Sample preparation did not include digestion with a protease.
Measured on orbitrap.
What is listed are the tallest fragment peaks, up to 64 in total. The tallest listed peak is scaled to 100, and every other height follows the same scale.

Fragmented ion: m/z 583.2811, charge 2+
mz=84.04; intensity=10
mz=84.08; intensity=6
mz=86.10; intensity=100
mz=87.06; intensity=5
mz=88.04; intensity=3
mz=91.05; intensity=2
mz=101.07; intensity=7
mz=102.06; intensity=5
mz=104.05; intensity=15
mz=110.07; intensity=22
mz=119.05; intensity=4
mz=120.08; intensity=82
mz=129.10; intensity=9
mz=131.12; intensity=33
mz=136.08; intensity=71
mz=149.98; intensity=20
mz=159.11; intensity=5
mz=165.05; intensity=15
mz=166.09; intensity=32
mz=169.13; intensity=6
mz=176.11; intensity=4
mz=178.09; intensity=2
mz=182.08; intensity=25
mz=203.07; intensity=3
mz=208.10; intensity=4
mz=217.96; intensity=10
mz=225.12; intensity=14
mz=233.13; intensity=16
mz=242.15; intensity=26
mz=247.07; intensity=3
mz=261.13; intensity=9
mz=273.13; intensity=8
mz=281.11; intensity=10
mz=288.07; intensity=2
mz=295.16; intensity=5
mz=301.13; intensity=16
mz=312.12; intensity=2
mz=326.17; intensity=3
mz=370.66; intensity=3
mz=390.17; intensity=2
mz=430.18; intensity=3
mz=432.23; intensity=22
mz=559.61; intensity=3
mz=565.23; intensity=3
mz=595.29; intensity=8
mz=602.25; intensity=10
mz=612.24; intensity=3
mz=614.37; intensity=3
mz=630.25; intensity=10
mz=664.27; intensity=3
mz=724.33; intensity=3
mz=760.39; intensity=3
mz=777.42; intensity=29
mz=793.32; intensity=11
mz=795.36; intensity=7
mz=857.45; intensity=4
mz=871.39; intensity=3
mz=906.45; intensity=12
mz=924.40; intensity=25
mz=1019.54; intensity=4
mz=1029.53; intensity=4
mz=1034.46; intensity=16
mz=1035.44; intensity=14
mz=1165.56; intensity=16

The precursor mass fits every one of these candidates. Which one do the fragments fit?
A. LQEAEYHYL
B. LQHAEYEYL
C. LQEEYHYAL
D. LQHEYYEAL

A
Matching b and y ions: 9 for A, 5 for B, 4 for C and 3 for D.

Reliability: highly likely, 85%
Competing matches: LQAEEYHLY (less likely, 10%)
Peak annotations (top candidate):
y2	295.16
y3	432.23
y4	595.29
y5	724.33
y6	795.36
y7	924.40
b2	242.15
b7	871.39
b8	1034.46
y8-17	1035.44
b2-17	225.12
prec	1165.56
internal YH-28	273.13
internal YH	301.13
E-18 immonium	84.04
L/I immonium	86.10
Q immonium	101.07
E immonium	102.06
H immonium	110.07
Y immonium	136.08